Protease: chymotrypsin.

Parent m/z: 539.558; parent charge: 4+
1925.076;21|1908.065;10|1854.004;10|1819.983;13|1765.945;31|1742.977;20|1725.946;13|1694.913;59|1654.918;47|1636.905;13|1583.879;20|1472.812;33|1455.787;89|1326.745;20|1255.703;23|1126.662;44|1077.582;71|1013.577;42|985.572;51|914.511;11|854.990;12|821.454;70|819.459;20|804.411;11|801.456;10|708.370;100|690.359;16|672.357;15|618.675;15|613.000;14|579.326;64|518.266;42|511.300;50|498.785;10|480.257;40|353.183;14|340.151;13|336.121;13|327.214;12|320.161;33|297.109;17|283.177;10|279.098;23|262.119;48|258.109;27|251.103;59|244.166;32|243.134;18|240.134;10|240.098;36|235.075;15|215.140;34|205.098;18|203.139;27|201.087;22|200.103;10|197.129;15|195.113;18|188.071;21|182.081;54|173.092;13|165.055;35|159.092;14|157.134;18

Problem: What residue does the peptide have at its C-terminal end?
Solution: Leucine or isoleucine (L/I)

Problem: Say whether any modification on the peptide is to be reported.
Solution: The answer is no.

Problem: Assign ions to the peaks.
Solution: 203.139: y(2) +AL, 201.087: b(2) +AE, 914.511: b(8), 1013.577: b(9) +V, 1126.662: b(10) +I, 1255.703: b(11) +E, 1326.745: b(12) +A, 1455.787: b(13) +E, 1583.879: b(14) +K, 1654.918: b(15) +A, 1725.946: b(16) +A, 1854.004: b(17) +Q, 618.675: b(17)³⁺, 1636.905: b(15)-H2O, 173.092: a(2)

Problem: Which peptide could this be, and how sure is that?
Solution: AETERKKAVIEAEKAAQVAL - 99%

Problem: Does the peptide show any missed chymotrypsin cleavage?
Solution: No.